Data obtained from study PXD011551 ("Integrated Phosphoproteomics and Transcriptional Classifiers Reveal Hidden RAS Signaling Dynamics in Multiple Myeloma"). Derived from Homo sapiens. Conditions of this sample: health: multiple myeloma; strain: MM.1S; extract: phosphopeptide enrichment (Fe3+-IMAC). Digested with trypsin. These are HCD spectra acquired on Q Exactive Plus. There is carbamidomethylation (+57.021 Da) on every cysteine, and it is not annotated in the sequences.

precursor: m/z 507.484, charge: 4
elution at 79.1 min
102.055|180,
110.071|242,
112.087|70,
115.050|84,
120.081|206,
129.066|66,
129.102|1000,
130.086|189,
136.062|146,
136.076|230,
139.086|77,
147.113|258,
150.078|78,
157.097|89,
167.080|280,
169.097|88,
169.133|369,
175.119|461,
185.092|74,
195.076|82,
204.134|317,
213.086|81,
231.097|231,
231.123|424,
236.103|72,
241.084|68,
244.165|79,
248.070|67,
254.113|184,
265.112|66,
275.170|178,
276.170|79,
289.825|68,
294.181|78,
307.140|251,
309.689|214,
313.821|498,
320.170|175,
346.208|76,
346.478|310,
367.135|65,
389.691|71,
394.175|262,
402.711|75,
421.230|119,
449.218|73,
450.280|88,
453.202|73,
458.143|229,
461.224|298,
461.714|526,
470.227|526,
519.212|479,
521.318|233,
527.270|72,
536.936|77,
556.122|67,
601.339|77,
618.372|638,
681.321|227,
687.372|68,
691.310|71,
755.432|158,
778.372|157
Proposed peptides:
- NS[Phospho]CNVGGGGGGFKHPAFKR | very likely, 90%
Modified residues: phosphorylation on S2
Molecular formula: C83H128N29O27PS
Calculated monoisotopic mass: 2025.8993 Da
Intensity explained: 21%
Cleavages seen: 7 of 18
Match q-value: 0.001
Order taken from the database: N1-N4, V5-G8, G9-K13, F17-K18
Peak identities:
- imm H, 110.07
- imm R-NH3, 112.09
- imm F, 120.08
- y1, 175.12
- y5++, 309.69
- y3, 450.28
- b4-H3PO4, 458.14
- y4, 521.32
- b4, 556.12
- y11++, 601.34
- y5, 618.37
- y6, 755.43